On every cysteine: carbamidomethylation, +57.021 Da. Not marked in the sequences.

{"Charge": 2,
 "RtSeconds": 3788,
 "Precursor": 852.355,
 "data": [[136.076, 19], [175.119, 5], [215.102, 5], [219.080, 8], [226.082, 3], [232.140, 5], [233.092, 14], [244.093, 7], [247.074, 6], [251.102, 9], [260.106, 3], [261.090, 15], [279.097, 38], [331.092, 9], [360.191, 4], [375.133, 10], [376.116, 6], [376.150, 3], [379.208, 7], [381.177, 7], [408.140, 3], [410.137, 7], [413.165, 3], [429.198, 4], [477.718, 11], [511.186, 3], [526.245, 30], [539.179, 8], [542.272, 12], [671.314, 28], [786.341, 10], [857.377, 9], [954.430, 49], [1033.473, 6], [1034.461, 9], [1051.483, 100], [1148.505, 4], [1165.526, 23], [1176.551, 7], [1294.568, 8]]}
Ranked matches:
* YDMENPPADEYFGR (high)
Modified residues: none
Theoretical neutral mass: 1702.6933 Da
Explained intensity: 90%
Taxon: Homo sapiens
Residues whose order the peaks leave open: Y1-D2
Marked peaks: 1051.483 [y9]; 954.430 [y8]; 279.097 [b2]; 526.245 [y9++]; 671.314 [y5]; 1165.526 [y10]; 136.076 [imm. Y]; 261.090 [b2-H2O]; 542.272 [y4]; 477.718 [y8++]; 375.133 [MEN internal]; 786.341 [y6]; 857.377 [y7]; 251.102 [a2]; 1034.461 [y9-NH3]; 1294.568 [y11]; 219.080 [DM-CO internal]; 539.179 [b4]; 410.137 [b3]; 381.177 [PPAD internal]; 379.208 [y3]; 244.093 [EN internal]; 376.116 [DME internal]; 247.074 [DM internal]; 1033.473 [y9-H2O]; 232.140 [y2]; 175.119 [y1]; 1148.505 [y10-NH3]; 226.082 [EN-H2O internal]; 413.165 [PADE internal]; 511.186 [a4]; 408.140 [DEY internal]

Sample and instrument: Biological source: Homo sapiens. Recorded for this sample: clinical group: histologically normal; time: adult; material: gallbladder; extract: basic reversed-phase peptide fractionation; method: basic reversed-phase fractionation, LTQ Orbitrap Elite; fraction: 23. The technique used to fragment the peptides was HCD.